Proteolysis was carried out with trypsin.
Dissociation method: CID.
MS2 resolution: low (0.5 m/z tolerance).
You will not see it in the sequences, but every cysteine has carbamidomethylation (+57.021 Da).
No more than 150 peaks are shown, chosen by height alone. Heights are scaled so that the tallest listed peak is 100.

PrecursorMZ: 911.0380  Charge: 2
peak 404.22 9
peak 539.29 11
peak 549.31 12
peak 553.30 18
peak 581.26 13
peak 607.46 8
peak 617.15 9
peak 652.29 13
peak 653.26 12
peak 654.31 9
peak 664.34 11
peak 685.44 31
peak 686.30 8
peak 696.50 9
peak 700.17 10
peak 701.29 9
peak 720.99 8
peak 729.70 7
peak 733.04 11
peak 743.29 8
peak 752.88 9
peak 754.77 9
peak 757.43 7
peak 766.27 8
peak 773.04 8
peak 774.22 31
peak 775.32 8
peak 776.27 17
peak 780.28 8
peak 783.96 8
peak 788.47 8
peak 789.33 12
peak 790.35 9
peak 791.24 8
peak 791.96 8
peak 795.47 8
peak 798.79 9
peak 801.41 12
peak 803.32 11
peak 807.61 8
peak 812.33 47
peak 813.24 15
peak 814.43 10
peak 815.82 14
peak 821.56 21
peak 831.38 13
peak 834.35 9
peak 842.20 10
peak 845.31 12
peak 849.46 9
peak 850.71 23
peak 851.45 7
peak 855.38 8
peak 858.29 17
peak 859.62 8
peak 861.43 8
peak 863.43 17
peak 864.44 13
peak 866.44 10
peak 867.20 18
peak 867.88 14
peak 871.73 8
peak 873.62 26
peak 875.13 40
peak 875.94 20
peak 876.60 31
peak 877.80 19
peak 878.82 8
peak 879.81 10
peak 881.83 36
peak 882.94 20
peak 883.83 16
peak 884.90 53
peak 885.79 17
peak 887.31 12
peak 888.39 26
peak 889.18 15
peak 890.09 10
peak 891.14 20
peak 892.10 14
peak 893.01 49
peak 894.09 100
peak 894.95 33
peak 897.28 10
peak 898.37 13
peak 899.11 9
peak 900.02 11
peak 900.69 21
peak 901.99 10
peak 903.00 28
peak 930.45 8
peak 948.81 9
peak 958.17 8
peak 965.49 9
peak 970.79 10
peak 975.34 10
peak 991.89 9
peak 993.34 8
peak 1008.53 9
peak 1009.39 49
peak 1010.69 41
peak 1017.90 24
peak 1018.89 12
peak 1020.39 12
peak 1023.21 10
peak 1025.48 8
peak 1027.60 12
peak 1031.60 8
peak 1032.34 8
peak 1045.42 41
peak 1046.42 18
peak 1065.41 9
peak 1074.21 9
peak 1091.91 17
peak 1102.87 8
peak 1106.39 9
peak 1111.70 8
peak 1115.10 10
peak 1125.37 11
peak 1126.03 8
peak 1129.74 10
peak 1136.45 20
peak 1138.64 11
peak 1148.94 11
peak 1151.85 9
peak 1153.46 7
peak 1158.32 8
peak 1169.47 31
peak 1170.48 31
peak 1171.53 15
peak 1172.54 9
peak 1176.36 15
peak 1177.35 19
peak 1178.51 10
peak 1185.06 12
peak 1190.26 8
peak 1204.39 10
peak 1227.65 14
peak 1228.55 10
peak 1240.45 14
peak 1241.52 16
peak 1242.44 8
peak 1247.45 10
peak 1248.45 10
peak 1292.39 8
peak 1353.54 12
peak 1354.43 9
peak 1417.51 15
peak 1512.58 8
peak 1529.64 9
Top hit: VVLGVLACPNLPLASIGK (fairly high)
Formula: C83H145N21O22S | Calculated monoisotopic mass: 1820.0594 Da | Error: +1.1 ppm | Matched intensity: 14% | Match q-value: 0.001 | Neutral mass: 1820.061 Da | Stretches of unproven order: V2-V5, P9-L11, P12-A14, S15-K18
What each peak is: 404.22: y4, 553.30: a6, 581.26: b6, 652.29: b7, 685.44: y7, 686.30: y7 13C, 780.28: y8-H2O, 812.33: b8, 813.24: b8 13C, 861.43: y17²⁺, 901.99: prec-H2O²⁺, 1009.39: y10, 1136.45: b11, 1169.47: y11, 1240.45: y12, 1353.54: y13, 1354.43: y13 13C